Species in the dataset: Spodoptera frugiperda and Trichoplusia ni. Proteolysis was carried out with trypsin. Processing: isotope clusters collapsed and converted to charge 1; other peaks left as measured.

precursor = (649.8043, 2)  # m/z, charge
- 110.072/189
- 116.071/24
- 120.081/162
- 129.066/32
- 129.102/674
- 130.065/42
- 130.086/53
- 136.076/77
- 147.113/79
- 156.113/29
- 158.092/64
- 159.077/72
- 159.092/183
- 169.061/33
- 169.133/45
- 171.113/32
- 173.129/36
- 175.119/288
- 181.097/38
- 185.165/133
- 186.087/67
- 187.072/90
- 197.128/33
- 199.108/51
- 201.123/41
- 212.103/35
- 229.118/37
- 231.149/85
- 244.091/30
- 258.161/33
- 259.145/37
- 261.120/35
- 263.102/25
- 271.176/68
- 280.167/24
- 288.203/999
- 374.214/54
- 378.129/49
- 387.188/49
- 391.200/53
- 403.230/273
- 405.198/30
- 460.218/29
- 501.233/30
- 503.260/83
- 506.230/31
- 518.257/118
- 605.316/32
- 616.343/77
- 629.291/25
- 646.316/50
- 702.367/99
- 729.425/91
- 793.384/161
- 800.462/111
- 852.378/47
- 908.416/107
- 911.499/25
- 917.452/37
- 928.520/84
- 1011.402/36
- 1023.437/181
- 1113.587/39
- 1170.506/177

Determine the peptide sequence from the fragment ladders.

For precursor m/z 649.8043 and charge 2+: neutral mass 1297.594 Da.

Starting from water plus a proton (19.018), the y series reads from the C-terminus:
y1 175.119: +156.101 = R
y2 288.203: +113.084 = L/I
y3 403.230: +115.027 = D
y4 518.257: +115.027 = a gap consistent with D
y5 646.316: +128.059 = Q
y6 793.384: +147.068 = F
y7 908.416: +115.032 = D
y8 1023.437: +115.021 = D
y9 1170.506: +147.069 = F
Spacing between the final y ion and MH+: 128.10 = K

Here is the b series, read from the N-terminus and starting from a proton (1.007):
b(n) 391.200: +390.193 = unidentified residues
b(n) 1011.402: +620.202 = unidentified residues
Step from the final b ion to the whole peptide (MH+ - H2O): 269.19 = tentatively L/I + R, order unknown

These singly charged ions give only part of the sequence: KFDDFQ[gap 115.027]DLR. Each L may be isoleucine.

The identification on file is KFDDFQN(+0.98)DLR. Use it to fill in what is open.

- N(+0.98): calculated 115.027, observed 115.027
The peptide's calculated mass is 1297.594 Da.

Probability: 0.99
Fragment ions: 120.081 -> immonium F; 158.092 -> y1-NH3; 175.119 -> y1; 201.123 -> int(DL-CO); 229.118 -> int(DL); 244.091 -> int(QN(+0.98)); 258.161 -> b2-H2O; 259.145 -> b2-NH3; 263.102 -> int(FD); 271.176 -> y2-NH3; 288.203 -> y2; 378.129 -> int(FDD); 391.200 -> b3; 403.230 -> y3; 501.233 -> y4-NH3; 518.257 -> y4; 629.291 -> y5-NH3; 646.316 -> y5; 793.384 -> y6; 908.416 -> y7; 1011.402 -> b8; 1023.437 -> y8; 1170.506 -> y9